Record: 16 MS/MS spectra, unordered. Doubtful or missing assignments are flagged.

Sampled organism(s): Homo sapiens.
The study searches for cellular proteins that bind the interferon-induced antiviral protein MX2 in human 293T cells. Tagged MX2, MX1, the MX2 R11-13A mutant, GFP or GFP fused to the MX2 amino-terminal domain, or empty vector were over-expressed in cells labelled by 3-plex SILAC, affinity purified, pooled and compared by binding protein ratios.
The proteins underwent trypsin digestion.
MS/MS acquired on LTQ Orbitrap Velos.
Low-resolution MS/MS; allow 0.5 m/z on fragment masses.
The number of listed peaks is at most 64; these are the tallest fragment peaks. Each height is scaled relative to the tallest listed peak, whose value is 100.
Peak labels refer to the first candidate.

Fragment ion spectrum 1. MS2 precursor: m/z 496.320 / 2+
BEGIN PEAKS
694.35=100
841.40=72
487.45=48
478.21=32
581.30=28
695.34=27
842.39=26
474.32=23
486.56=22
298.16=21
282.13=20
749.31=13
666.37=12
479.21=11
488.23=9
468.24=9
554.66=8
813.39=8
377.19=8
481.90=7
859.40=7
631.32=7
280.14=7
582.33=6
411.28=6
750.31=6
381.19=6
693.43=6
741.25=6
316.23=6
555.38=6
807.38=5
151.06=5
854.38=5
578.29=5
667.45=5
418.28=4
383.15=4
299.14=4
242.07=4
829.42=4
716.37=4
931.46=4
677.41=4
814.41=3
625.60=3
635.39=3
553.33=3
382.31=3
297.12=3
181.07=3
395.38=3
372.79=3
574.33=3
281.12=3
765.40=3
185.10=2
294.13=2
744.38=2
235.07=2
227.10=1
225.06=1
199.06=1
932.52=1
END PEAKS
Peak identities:
m/z 151.06: y(1)
m/z 298.16: y(2)
m/z 411.28: y(3)
m/z 574.33: y(4)
m/z 716.37: y(6)
m/z 829.42: y(7)
m/z 418.28: b(4)
m/z 581.30: b(5)
m/z 694.35: b(6)
m/z 841.40: b(7)
m/z 280.14: y(2)-H2O
m/z 282.13: b(5)-H2O²⁺
m/z 677.41: b(6)-NH3
m/z 553.33: a(5)
m/z 666.37: a(6)
m/z 487.45: precursor-H2O²⁺
m/z 582.33: b(5)+i
m/z 695.34: b(6)+i
m/z 842.39: b(7)+i
Match: R(+6)IAAYLFK(+4) (prob. 99%)
Bond coverage: 6 of 7
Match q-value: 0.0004

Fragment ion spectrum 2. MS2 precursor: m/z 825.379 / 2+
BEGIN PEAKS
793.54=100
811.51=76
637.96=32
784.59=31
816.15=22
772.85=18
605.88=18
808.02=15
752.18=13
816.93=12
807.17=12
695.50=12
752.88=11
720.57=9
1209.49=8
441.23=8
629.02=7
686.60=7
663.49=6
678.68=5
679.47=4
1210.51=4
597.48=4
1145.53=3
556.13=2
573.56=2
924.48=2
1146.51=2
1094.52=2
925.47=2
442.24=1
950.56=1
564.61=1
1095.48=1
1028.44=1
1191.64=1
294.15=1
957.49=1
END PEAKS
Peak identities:
m/z 294.15: y(2)
m/z 441.23: y(3)
m/z 556.13: y(4)
m/z 637.96: y(9)²⁺
m/z 695.50: y(10)²⁺
m/z 957.49: b(7)
m/z 1094.52: b(8)
m/z 1209.49: b(9)
m/z 678.68: b(10)²⁺
m/z 752.18: b(11)²⁺
m/z 629.02: y(9)-H2O²⁺
m/z 811.51: b(6)-H2O
m/z 816.15: precursor-H2O²⁺
m/z 442.24: y(3)+i
m/z 1095.48: b(8)+i
m/z 1210.51: b(9)+i
Match: YPDHM(cam)KQHDFFK (prob. 35%); else YPDH(cam)MKQHDFFK (prob. 25%); else YPDHMK(cam)QHDFFK (prob. 10%); else something unlisted (prob. 30%)
Localization is not certain.

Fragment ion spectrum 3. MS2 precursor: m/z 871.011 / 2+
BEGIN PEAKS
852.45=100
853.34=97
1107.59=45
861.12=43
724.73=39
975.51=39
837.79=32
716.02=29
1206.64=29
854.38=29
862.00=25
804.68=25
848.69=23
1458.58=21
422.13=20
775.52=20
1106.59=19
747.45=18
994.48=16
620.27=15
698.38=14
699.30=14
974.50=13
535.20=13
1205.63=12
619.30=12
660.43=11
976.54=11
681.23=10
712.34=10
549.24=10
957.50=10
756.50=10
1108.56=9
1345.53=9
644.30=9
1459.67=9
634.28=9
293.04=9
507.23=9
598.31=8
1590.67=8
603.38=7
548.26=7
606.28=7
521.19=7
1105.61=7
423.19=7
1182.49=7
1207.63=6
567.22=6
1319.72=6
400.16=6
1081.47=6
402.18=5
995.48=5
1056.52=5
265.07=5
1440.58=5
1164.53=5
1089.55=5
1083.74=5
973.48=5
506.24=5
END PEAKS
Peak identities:
m/z 660.43: y(5)
m/z 747.45: y(6)
m/z 975.51: y(8)
m/z 1107.59: y(9)
m/z 1206.64: y(10)
m/z 1319.72: y(11)
m/z 724.73: y(12)²⁺
m/z 293.04: b(2)
m/z 422.13: b(3)
m/z 535.20: b(4)
m/z 634.28: b(5)
m/z 994.48: b(8)
m/z 1081.47: b(9)
m/z 1182.49: b(10)
m/z 1345.53: b(11)
m/z 1458.58: b(12)
m/z 957.50: y(8)-H2O
m/z 1089.55: y(9)-H2O
m/z 716.02: y(12)-H2O²⁺
m/z 1164.53: b(10)-H2O
m/z 1440.58: b(12)-H2O
m/z 265.07: a(2)
m/z 507.23: a(4)
m/z 606.28: a(5)
m/z 423.19: b(3)+i
m/z 976.54: y(8)+i
m/z 995.48: b(8)+i
m/z 1108.56: y(9)+i
m/z 1207.63: y(10)+i
m/z 1459.67: b(12)+i
Match: YEEIVK(+4)EVSTYIK(+4)K(+4) (prob. 99%)
Bond coverage: 10 of 13
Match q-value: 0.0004

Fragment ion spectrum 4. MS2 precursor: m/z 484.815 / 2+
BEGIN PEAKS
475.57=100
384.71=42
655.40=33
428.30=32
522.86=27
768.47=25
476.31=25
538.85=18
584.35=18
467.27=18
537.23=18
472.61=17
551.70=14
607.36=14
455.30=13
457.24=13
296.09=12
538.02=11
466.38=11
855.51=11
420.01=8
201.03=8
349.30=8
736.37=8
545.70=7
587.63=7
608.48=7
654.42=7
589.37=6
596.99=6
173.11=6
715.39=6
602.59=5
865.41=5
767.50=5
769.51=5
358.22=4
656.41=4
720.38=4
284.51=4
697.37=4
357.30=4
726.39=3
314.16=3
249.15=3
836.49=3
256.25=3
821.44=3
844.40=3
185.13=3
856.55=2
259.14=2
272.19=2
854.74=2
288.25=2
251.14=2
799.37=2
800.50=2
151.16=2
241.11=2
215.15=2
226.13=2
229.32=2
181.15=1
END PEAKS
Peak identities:
m/z 151.16: y(1)
m/z 455.30: y(4)
m/z 584.35: y(5)
m/z 655.40: y(6)
m/z 768.47: y(7)
m/z 384.71: y(7)²⁺
m/z 855.51: y(8)
m/z 428.30: y(8)²⁺
m/z 201.03: b(2)
m/z 314.16: b(3)
m/z 296.09: b(3)-H2O
m/z 173.11: a(2)
m/z 475.57: precursor-H2O²⁺
m/z 656.41: y(6)+i
m/z 769.51: y(7)+i
m/z 856.55: y(8)+i
Match: LSLAEATK(+4)K(+4) (prob. 99%)
Bond coverage: 6 of 8
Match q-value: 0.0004

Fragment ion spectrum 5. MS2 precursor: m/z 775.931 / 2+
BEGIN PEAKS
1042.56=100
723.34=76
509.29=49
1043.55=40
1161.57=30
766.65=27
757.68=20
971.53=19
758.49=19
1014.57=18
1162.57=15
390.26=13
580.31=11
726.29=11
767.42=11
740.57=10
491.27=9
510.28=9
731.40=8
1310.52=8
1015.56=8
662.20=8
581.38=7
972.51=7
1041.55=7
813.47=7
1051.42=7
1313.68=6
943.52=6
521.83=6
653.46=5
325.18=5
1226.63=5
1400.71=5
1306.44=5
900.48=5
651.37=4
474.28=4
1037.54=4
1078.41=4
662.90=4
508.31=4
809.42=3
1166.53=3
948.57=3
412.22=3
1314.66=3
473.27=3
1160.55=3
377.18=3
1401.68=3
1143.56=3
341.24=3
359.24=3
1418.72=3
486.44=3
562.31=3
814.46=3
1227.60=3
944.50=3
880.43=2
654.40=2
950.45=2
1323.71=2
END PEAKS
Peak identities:
m/z 325.18: y(3)
m/z 412.22: y(4)
m/z 509.29: y(5)
m/z 580.31: y(6)
m/z 651.37: y(7)
m/z 809.42: y(9)
m/z 880.43: y(10)
m/z 1161.57: y(13)
m/z 1323.71: y(14)
m/z 726.29: y(15)²⁺
m/z 390.26: b(3)
m/z 813.47: b(8)
m/z 900.48: b(9)
m/z 971.53: b(10)
m/z 1042.56: b(11)
m/z 1226.63: b(13)
m/z 1313.68: b(14)
m/z 1400.71: b(15)
m/z 491.27: y(5)-H2O
m/z 562.31: y(6)-H2O
m/z 950.45: y(11)-NH3
m/z 1143.56: y(13)-H2O
m/z 943.52: a(10)
m/z 1014.57: a(11)
m/z 766.65: precursor-H2O²⁺
m/z 510.28: y(5)+i
m/z 814.46: b(8)+i
m/z 972.51: b(10)+i
m/z 1043.55: b(11)+i
m/z 1162.57: y(13)+i
m/z 1227.60: b(13)+i
m/z 1314.66: b(14)+i
m/z 1401.68: b(15)+i
Match: VQR(+6)PPSAASAAPSSSK(+4) (prob. 99%)
Bond coverage: 13 of 15
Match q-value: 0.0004

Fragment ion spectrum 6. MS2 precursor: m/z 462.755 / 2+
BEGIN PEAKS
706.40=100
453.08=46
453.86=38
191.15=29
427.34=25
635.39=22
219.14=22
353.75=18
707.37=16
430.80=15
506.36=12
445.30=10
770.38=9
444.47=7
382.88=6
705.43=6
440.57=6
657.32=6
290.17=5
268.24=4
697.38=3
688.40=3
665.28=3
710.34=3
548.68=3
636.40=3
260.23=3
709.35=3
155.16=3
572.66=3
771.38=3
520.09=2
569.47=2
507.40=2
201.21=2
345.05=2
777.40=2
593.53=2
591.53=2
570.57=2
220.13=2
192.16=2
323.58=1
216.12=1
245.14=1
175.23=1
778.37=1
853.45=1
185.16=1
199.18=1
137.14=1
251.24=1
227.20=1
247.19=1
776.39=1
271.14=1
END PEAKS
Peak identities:
m/z 155.16: y(1)
m/z 268.24: y(2)
m/z 506.36: y(4)
m/z 635.39: y(5)
m/z 706.40: y(6)
m/z 353.75: y(6)²⁺
m/z 427.34: y(7)²⁺
m/z 219.14: b(2)
m/z 290.17: b(3)
m/z 657.32: b(6)
m/z 770.38: b(7)
m/z 688.40: y(6)-H2O
m/z 201.21: b(2)-H2O
m/z 191.15: a(2)
m/z 507.40: y(4)+i
m/z 636.40: y(5)+i
m/z 707.37: y(6)+i
m/z 771.38: b(7)+i
Match: AFAETHIK(+8) (prob. 99%)
Bond coverage: 6 of 7
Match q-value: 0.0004

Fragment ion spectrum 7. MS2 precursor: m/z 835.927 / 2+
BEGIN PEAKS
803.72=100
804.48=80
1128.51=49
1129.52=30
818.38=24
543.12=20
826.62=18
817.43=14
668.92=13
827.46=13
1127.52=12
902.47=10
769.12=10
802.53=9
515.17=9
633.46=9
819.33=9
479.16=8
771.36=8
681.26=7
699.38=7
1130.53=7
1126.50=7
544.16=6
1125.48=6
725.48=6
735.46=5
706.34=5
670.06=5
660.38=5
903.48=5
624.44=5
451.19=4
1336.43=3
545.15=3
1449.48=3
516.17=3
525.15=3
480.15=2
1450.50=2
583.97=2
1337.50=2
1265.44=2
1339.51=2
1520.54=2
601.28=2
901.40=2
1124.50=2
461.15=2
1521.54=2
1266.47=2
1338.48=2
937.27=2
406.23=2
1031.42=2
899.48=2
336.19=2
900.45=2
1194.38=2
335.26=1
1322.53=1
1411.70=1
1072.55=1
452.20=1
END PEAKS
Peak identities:
m/z 335.26: y(3)
m/z 902.47: y(10)
m/z 1128.51: y(12)
m/z 735.46: y(15)²⁺
m/z 543.12: b(5)
m/z 769.12: b(7)
m/z 937.27: b(9)
m/z 1194.38: b(12)
m/z 1265.44: b(13)
m/z 1336.43: b(14)
m/z 668.92: b(14)²⁺
m/z 1449.48: b(15)
m/z 1520.54: b(16)
m/z 525.15: b(5)-H2O
m/z 515.17: a(5)
m/z 633.46: y(13)²⁺ or b(13)²⁺
m/z 826.62: precursor-H2O²⁺
m/z 544.16: b(5)+i
m/z 903.48: y(10)+i
m/z 1129.52: y(12)+i
m/z 1266.47: b(13)+i
m/z 1337.50: b(14)+i
m/z 1450.50: b(15)+i
m/z 1521.54: b(16)+i
Match: SNM(ox)GHPEPASGLAALAK(+4) (prob. 98%)
Bond coverage: 9 of 16
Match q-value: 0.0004

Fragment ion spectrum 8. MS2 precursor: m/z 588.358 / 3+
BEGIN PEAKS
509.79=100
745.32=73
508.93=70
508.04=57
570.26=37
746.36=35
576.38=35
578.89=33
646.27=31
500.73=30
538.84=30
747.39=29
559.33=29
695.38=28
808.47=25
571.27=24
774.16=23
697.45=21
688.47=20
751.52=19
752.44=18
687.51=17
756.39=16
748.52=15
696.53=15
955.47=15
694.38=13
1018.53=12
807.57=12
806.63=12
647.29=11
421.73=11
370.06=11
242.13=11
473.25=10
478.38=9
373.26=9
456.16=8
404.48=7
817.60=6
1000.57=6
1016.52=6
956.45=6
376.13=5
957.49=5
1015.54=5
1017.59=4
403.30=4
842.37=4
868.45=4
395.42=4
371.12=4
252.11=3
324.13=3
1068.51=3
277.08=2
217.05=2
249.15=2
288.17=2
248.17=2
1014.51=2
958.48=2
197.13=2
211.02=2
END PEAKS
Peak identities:
m/z 252.11: y(2)
m/z 695.38: y(6)
m/z 808.47: y(7)
m/z 1018.53: y(9)
m/z 509.79: y(9)²⁺
m/z 559.33: y(10)²⁺
m/z 697.45: y(12)²⁺
m/z 242.13: b(3)
m/z 370.06: b(4)
m/z 646.27: b(6)
m/z 745.32: b(7)
m/z 842.37: b(8)
m/z 421.73: b(8)²⁺
m/z 955.47: b(9)
m/z 478.38: b(9)²⁺
m/z 1068.51: b(10)
m/z 756.39: b(14)²⁺
m/z 1000.57: y(9)-H2O
m/z 500.73: y(9)-H2O²⁺
m/z 688.47: y(12)-H2O²⁺
m/z 576.38: b(11)-H2O²⁺ or y(5)-H2O
m/z 371.12: b(4)+i
m/z 647.29: b(6)+i
m/z 696.53: y(6)+i
m/z 746.36: b(7)+i
m/z 956.45: b(9)+i
Match: GALQYLVPILTQTLTK(+4) (prob. 99%)
Bond coverage: 8 of 15
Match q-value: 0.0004

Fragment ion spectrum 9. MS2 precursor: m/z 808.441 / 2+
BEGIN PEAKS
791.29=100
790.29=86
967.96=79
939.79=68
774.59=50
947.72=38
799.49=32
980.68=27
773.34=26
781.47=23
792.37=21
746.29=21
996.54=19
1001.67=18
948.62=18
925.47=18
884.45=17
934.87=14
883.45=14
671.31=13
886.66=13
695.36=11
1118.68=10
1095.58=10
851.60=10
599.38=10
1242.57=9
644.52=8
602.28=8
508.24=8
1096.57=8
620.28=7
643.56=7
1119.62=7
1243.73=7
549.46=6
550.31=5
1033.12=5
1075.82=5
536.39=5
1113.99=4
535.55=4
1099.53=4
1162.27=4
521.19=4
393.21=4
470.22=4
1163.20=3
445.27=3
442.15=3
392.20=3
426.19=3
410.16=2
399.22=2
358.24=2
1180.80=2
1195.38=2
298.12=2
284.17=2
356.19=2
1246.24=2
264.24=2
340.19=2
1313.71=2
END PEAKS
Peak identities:
m/z 264.24: y(2)
m/z 393.21: y(3)
m/z 508.24: y(4)
m/z 671.31: y(5)
m/z 883.45: y(7)
m/z 442.15: y(7)²⁺
m/z 996.54: y(8)
m/z 1095.58: y(9)
m/z 1242.57: y(10)
m/z 1313.71: y(11)
m/z 521.19: b(6)
m/z 620.28: b(7)
m/z 356.19: b(5)-H2O
m/z 602.28: b(7)-H2O
m/z 799.49: precursor-H2O²⁺
m/z 1096.57: y(9)+i
m/z 1243.73: y(10)+i
Match: GMGGAFVLVLYDEIK(+4) (prob. 50%); else GMGGAFVLVLYDELK(+4) (prob. 15%); else something unlisted (prob. 35%)
The sequence fits with Ile and with Leu.

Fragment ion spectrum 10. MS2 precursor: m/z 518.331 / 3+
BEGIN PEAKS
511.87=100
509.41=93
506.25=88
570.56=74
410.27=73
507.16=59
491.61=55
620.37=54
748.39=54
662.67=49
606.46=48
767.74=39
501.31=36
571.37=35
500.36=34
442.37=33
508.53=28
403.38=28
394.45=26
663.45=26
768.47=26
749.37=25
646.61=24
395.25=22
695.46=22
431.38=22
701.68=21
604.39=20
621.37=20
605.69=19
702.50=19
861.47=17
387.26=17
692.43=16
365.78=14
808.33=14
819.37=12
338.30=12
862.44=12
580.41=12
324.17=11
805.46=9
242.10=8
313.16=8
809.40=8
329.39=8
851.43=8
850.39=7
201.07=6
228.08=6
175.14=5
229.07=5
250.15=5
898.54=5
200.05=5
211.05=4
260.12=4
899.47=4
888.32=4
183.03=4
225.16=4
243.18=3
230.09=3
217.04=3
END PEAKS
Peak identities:
m/z 250.15: y(2)
m/z 491.61: y(4)
m/z 620.37: y(5)
m/z 748.39: y(6)
m/z 861.47: y(7)
m/z 431.38: y(7)²⁺
m/z 692.43: b(6)
m/z 805.46: b(7)
m/z 403.38: b(7)²⁺
m/z 365.78: y(6)-H2O²⁺
m/z 394.45: b(7)-H2O²⁺
m/z 621.37: y(5)+i
m/z 749.37: y(6)+i
m/z 862.44: y(7)+i
Match: K(+4)K(+4)VEAQLQELQVK(+4) (prob. 95%)
Bond coverage: 5 of 12
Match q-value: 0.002

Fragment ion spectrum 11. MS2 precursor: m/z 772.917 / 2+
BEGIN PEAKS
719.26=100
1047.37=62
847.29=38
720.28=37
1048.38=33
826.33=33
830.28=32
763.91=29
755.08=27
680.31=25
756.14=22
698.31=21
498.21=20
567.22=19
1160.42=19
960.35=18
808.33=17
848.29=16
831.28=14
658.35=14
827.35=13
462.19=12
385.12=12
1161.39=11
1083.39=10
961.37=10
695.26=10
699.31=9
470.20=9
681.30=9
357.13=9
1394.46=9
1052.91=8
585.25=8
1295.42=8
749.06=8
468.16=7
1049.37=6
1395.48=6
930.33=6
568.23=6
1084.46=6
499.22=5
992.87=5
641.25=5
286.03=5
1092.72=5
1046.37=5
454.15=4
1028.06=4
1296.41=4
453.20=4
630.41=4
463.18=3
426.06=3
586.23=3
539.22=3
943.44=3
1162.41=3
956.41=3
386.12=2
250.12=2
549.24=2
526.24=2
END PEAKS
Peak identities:
m/z 250.12: y(2)
m/z 462.19: y(4)
m/z 719.26: y(6)
m/z 847.29: y(7)
m/z 960.35: y(8)
m/z 1047.37: y(9)
m/z 1160.42: y(10)
m/z 630.41: y(11)²⁺
m/z 286.03: b(3)
m/z 385.12: b(4)
m/z 498.21: b(5)
m/z 585.25: b(6)
m/z 698.31: b(7)
m/z 826.33: b(8)
m/z 1083.39: b(10)
m/z 1295.42: b(12)
m/z 1394.46: b(13)
m/z 830.28: y(7)-NH3
m/z 943.44: y(8)-NH3
m/z 567.22: b(6)-H2O
m/z 680.31: b(7)-H2O
m/z 808.33: b(8)-H2O
m/z 357.13: a(4)
m/z 470.20: a(5)
m/z 763.91: precursor-H2O²⁺
m/z 386.12: b(4)+i
m/z 463.18: y(4)+i
m/z 499.22: b(5)+i
m/z 568.23: b(6)-H2O+i
m/z 586.23: b(6)+i
m/z 681.30: b(7)-H2O+i
m/z 699.31: b(7)+i
m/z 720.28: y(6)+i
m/z 827.35: b(8)+i
m/z 831.28: y(7)-NH3+i
m/z 848.29: y(7)+i
m/z 961.37: y(8)+i
m/z 1048.38: y(9)+i
m/z 1084.46: b(10)+i
m/z 1161.39: y(10)+i
m/z 1296.41: b(12)+i
m/z 1395.48: b(13)+i
Match: LGDVISIQPC(cam)PDVK(+4) (prob. 99%)
Bond coverage: 9 of 13
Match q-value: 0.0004

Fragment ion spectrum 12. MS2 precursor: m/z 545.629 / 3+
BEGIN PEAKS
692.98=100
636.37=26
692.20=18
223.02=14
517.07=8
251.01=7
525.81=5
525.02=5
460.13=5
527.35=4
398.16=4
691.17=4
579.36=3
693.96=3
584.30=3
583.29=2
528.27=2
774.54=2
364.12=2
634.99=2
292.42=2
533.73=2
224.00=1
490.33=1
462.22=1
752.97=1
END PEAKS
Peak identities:
m/z 636.37: y(11)²⁺
m/z 692.98: y(12)²⁺
m/z 774.54: y(13)²⁺
m/z 251.01: b(2)
m/z 398.16: b(7)²⁺
m/z 460.13: b(4)-H2O
m/z 223.02: a(2)
Match: SYLNMDAIMEAIK(+4)K(+4) (prob. 90%)
Bond coverage: 4 of 13
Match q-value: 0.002

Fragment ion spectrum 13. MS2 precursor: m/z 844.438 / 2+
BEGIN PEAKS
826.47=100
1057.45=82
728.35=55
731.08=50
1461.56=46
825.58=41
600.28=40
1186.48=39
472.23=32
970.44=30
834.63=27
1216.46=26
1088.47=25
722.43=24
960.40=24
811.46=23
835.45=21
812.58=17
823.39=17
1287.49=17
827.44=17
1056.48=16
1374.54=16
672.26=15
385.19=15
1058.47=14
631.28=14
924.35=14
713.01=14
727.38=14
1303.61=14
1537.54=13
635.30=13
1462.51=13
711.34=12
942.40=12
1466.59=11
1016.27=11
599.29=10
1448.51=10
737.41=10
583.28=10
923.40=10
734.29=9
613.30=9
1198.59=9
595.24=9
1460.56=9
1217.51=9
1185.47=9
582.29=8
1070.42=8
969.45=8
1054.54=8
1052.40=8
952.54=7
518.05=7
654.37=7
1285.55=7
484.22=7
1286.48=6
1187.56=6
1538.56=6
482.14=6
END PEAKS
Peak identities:
m/z 385.19: y(3)
m/z 472.23: y(4)
m/z 600.28: y(5)
m/z 728.35: y(6)
m/z 970.44: y(8)
m/z 1057.45: y(9)
m/z 1186.48: y(10)
m/z 1287.49: y(11)
m/z 1374.54: y(12)
m/z 1461.56: y(13)
m/z 731.08: y(13)²⁺
m/z 631.28: b(6)
m/z 960.40: b(9)
m/z 1088.47: b(10)
m/z 1216.46: b(11)
m/z 1303.61: b(12)
m/z 1466.59: b(13)
m/z 1537.54: b(14)
m/z 582.29: y(5)-H2O
m/z 583.28: y(5)-NH3
m/z 711.34: y(6)-NH3
m/z 823.39: y(7)-H2O
m/z 952.54: y(8)-H2O
m/z 722.43: y(13)-H2O²⁺
m/z 484.22: b(5)-H2O
m/z 613.30: b(6)-H2O
m/z 942.40: b(9)-H2O
m/z 1070.42: b(10)-H2O
m/z 1198.59: b(11)-H2O
m/z 1285.55: b(12)-H2O
m/z 1448.51: b(13)-H2O
m/z 1058.47: y(9)+i
m/z 1187.56: y(10)+i
m/z 1217.51: b(11)+i
m/z 1462.51: y(13)+i
m/z 1538.56: b(14)+i
Match: LISSTESELQQSYAK(+4) (prob. 99%)
Bond coverage: 12 of 14
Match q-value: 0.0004

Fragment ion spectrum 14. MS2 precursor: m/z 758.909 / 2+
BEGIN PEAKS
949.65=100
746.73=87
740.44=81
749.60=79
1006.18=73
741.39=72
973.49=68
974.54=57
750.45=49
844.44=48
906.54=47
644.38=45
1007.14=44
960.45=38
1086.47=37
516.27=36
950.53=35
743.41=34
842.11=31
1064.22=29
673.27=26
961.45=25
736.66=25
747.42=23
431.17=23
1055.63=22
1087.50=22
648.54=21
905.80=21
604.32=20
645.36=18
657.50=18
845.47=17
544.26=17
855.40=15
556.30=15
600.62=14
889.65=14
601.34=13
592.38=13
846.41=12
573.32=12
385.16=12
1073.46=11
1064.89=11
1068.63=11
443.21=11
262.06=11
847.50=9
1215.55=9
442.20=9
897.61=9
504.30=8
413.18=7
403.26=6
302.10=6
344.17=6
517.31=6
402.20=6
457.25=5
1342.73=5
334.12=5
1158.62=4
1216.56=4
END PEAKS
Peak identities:
m/z 402.20: y(3)
m/z 516.27: y(4)
m/z 644.38: y(5)
m/z 743.41: y(6)
m/z 844.44: y(7)
m/z 973.49: y(8)
m/z 1086.47: y(9)
m/z 1215.55: y(10)
m/z 302.10: b(3)
m/z 431.17: b(4)
m/z 544.26: b(5)
m/z 673.27: b(6)
m/z 1342.73: b(12)
m/z 385.16: y(3)-NH3
m/z 1068.63: y(9)-H2O
m/z 413.18: b(4)-H2O
m/z 855.40: b(8)-H2O
m/z 403.26: a(4)
m/z 749.60: precursor-H2O²⁺
m/z 517.31: y(4)+i
m/z 645.36: y(5)+i
m/z 845.47: y(7)+i
m/z 1087.50: y(9)+i
m/z 1216.56: y(10)+i
Match: PGFEIETVKNNLR (prob. 99%)
Bond coverage: 9 of 12
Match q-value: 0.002

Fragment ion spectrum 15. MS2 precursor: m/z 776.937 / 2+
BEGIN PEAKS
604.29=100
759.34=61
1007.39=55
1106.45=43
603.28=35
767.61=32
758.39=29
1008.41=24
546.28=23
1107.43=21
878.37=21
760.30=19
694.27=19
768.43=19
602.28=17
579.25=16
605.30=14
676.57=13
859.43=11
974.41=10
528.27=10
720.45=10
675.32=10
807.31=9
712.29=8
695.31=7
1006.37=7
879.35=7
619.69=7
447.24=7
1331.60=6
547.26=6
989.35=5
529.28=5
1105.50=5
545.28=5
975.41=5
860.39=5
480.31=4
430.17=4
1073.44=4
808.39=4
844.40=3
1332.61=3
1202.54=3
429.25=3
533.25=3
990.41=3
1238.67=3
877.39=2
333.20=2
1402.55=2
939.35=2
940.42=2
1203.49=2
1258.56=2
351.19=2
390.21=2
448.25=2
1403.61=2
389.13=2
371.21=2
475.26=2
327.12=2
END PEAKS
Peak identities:
m/z 351.19: y(3)
m/z 480.31: y(4)
m/z 579.25: y(5)
m/z 694.27: y(6)
m/z 807.31: y(7)
m/z 878.37: y(8)
m/z 1007.39: y(9)
m/z 1106.45: y(10)
m/z 1238.67: y(11)
m/z 619.69: y(11)²⁺
m/z 720.45: y(13)²⁺
m/z 447.24: b(4)
m/z 546.28: b(5)
m/z 675.32: b(6)
m/z 859.43: b(8)
m/z 974.41: b(9)
m/z 1073.44: b(10)
m/z 1202.54: b(11)
m/z 602.28: b(11)²⁺
m/z 1331.60: b(12)
m/z 1402.55: b(13)
m/z 333.20: y(3)-H2O
m/z 989.35: y(9)-H2O
m/z 429.25: b(4)-H2O
m/z 430.17: b(4)-NH3
m/z 528.27: b(5)-H2O
m/z 767.61: precursor-H2O²⁺
m/z 448.25: b(4)+i
m/z 547.26: b(5)+i
m/z 695.31: y(6)+i
m/z 808.39: y(7)+i
m/z 879.35: y(8)+i
m/z 975.41: b(9)+i
m/z 1008.41: y(9)+i
m/z 1107.43: y(10)+i
m/z 1203.49: b(11)+i
m/z 1332.61: b(12)+i
m/z 1403.61: b(13)+i
Match: LSNK(+4)VEAIDVEEAK(+4) (prob. 99%)
Bond coverage: 12 of 13
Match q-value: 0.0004

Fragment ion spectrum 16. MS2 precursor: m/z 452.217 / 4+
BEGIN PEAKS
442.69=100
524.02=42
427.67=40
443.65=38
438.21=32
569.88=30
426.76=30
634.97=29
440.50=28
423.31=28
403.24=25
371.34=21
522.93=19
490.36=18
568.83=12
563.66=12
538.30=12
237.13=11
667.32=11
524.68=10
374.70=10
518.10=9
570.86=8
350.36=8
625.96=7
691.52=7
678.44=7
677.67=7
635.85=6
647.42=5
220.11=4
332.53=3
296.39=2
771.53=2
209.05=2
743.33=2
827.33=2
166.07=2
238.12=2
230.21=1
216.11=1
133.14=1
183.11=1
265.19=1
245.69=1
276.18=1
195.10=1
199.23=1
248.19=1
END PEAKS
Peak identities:
m/z 538.30: y(4)
m/z 667.32: y(5)
m/z 677.67: y(11)²⁺
m/z 524.02: y(13)³⁺
m/z 569.88: y(14)³⁺
m/z 237.13: b(2)
m/z 743.33: b(7)
m/z 440.50: b(8)²⁺
m/z 490.36: b(9)²⁺
m/z 634.97: b(11)²⁺
m/z 691.52: b(12)²⁺
m/z 771.53: b(13)²⁺
m/z 625.96: b(11)-H2O²⁺
m/z 209.05: a(2)
Match: VHSQGPHHVC(cam)ELC(cam)NK(+4) (prob. 99%)
Bond coverage: 10 of 14
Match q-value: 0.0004